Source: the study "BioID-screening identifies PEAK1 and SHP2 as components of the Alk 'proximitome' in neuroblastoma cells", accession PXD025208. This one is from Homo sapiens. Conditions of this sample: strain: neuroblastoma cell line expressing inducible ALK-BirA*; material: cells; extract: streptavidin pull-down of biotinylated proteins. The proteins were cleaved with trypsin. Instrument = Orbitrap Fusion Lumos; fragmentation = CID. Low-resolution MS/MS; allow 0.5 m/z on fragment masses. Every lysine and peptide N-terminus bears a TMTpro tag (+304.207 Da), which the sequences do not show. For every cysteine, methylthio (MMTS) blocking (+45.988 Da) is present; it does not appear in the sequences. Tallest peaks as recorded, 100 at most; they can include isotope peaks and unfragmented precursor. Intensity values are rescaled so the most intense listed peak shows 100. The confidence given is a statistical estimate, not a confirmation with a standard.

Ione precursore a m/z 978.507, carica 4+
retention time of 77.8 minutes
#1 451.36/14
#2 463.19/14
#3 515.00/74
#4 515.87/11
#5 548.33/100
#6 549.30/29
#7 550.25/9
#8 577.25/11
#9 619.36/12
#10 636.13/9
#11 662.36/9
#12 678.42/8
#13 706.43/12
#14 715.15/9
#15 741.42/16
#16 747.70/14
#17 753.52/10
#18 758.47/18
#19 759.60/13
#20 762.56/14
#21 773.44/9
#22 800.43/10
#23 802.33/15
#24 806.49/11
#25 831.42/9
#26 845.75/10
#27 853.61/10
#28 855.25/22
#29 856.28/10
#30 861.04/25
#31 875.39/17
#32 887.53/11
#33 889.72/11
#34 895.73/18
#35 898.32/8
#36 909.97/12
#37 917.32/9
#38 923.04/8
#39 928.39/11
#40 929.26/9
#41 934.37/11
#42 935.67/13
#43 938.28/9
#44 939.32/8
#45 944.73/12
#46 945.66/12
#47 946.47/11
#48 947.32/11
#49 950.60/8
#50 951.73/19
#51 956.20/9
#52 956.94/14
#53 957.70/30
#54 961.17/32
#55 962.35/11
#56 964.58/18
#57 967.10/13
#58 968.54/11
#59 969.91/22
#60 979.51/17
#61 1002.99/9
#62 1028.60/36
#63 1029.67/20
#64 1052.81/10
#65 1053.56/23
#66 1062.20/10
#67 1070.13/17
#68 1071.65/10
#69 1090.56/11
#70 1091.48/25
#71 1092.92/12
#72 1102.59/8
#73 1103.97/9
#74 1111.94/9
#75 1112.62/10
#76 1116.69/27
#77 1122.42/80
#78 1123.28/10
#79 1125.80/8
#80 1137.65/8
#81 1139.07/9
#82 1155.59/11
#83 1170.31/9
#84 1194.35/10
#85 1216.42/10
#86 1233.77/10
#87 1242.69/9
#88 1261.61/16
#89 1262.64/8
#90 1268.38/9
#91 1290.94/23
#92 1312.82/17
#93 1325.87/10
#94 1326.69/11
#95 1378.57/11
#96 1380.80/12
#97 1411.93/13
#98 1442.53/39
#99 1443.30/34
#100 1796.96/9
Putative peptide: SQEILSQGNPFMGVSATAVSSSSAGGQPPQSAPK
Estimated confidence: 90%
Calculated monoisotopic mass: 3910.0028 Da
Protein match: Chromodomain-helicase-DNA-binding protein 8 (CHD8, Q9HCK8)
Location: 125-158
Organism: Homo sapiens
Neutral mass: 3909.999 Da
Residues the ladder does not order: S1-I4, S6-Q7, G8-N9, P10-A18, V19-Q27, P28-Q30
Peak identities: 451.36 = y1 | 515.00 = y7²⁺ | 548.33 = y2 | 549.30 = y2 M+1 | 619.36 = y3 | 706.43 = y4 | 762.56 = b4 | 875.39 = b5 | 1028.60 = y7 | 1029.67 = y7 M+1 | 1062.20 = b18²⁺ | 1090.56 = b7 | 1102.59 = b19-H2O²⁺ | 1261.61 = b9 | 1262.64 = b9 M+1 | 1325.87 = y25²⁺ | 1442.53 = b27²⁺